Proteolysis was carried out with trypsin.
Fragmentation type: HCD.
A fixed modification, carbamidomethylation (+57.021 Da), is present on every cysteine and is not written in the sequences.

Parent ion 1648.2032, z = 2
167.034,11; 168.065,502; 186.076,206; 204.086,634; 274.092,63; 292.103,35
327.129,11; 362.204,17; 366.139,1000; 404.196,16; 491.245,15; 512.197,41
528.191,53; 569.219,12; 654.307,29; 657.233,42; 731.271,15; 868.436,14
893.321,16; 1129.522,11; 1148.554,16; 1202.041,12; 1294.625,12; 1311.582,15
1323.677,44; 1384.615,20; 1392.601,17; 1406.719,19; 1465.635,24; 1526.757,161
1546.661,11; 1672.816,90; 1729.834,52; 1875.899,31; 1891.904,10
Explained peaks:
  168.065 oxonium HexNAc-2H2O
  186.076 oxonium HexNAc-H2O
  204.086 oxonium HexNAc
  362.204 y3+
  366.139 oxonium HexHexNAc
  491.245 y4+
  512.197 oxonium HexHexNAcFuc
  528.191 oxonium Hex2HexNAc
  654.307 y5+
  868.436 y7+
  1323.677 Y0+
  1526.757 Y1+
  1672.816 Y1+Fuc+
  1729.834 Y2+
  1875.899 Y2+Fuc+
  1891.904 Y3+
Suggested sequence: IVNETLYENTK, glycosylated (about 1972 Da of glycan, composition uncertain)
Confidence: 90%